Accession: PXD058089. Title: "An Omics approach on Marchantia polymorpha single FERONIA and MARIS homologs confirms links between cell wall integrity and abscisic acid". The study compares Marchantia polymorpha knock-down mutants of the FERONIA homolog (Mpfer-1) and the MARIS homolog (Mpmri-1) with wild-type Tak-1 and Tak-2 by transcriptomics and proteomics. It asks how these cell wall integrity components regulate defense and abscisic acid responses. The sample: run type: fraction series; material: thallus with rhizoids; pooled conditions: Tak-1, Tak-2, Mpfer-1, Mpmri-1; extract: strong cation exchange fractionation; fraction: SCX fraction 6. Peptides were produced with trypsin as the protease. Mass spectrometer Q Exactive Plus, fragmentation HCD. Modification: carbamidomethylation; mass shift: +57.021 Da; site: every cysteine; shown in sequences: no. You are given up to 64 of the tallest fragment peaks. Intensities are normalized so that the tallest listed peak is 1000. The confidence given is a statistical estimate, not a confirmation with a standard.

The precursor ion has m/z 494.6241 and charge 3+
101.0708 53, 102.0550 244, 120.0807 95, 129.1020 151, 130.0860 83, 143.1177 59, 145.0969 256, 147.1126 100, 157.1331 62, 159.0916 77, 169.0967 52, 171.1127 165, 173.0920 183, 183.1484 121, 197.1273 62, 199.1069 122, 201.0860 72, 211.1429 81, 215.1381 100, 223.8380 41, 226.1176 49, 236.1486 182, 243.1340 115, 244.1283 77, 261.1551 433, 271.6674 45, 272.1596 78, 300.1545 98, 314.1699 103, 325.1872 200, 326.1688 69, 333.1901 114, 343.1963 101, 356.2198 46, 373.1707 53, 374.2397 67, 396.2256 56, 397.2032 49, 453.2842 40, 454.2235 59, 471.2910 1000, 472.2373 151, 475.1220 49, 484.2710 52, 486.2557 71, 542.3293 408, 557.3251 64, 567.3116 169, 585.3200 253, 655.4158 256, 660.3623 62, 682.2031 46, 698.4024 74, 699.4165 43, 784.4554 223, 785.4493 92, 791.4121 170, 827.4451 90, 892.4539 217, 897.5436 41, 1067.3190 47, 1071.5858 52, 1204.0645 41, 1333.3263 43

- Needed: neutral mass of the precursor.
  With 1.00728 as the proton mass, (m/z − 1.00728) × 3 = 1480.850 Da.

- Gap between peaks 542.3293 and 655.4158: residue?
  The gap amounts to 113.0865; the matching residue is leucine or isoleucine (L/I) at residue mass 113.0841.

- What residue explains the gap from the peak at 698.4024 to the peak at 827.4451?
  The two peaks differ by 129.0427; this matches glutamate (E), residue mass 129.0426.

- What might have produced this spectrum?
  TAVAELLELAPINK
Match confidence: confident

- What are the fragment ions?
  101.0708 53 [unassigned], 102.0550 244 [Imm-E], 120.0807 95 [unassigned], 129.1020 151 [y1-H2O], 130.0860 83 [y1-NH3], 143.1177 59 [internal-AV-CO], 145.0969 256 [a2], 147.1126 100 [y1], 157.1331 62 [unassigned], 159.0916 77 [unassigned], 169.0967 52 [internal-AP], 171.1127 165 [internal-AV], 173.0920 183 [b2], 183.1484 121 [internal-PI-CO], 197.1273 62 [unassigned], 199.1069 122 [unassigned], 201.0860 72 [internal-AE], 211.1429 81 [internal-PI], 215.1381 100 [internal-EL-CO], 223.8380 41 [unassigned], 226.1176 49 [unassigned], 236.1486 182 [y4^2], 243.1340 115 [internal-EL], 244.1283 77 [y2-NH3], 261.1551 433 [y2], 271.6674 45 [y5^2], 272.1596 78 [b3], 300.1545 98 [internal-VAE], 314.1699 103 [internal-AEL], 325.1872 200 [b4-H2O], 326.1688 69 [unassigned], 333.1901 114 [unassigned], 343.1963 101 [b4], 356.2198 46 [internal-ELL], 373.1707 53 [unassigned], 374.2397 67 [y3], 396.2256 56 [internal-APIN], 397.2032 49 [unassigned], 453.2842 40 [y4-H2O], 454.2235 59 [b5-H2O], 471.2910 1000 [y4], 472.2373 151 [b5], 475.1220 49 [unassigned], 484.2710 52 [unassigned], 486.2557 71 [unassigned], 542.3293 408 [y5], 557.3251 64 [a6], 567.3116 169 [b6-H2O], 585.3200 253 [b6], 655.4158 256 [y6], 660.3623 62 [unassigned], 682.2031 46 [unassigned], 698.4024 74 [b7], 699.4165 43 [unassigned], 784.4554 223 [y7], 785.4493 92 [unassigned], 791.4121 170 [unassigned], 827.4451 90 [b8], 892.4539 217 [unassigned], 897.5436 41 [y8], 1067.3190 47 [unassigned], 1071.5858 52 [unassigned], 1204.0645 41 [unassigned], 1333.3263 43 [unassigned]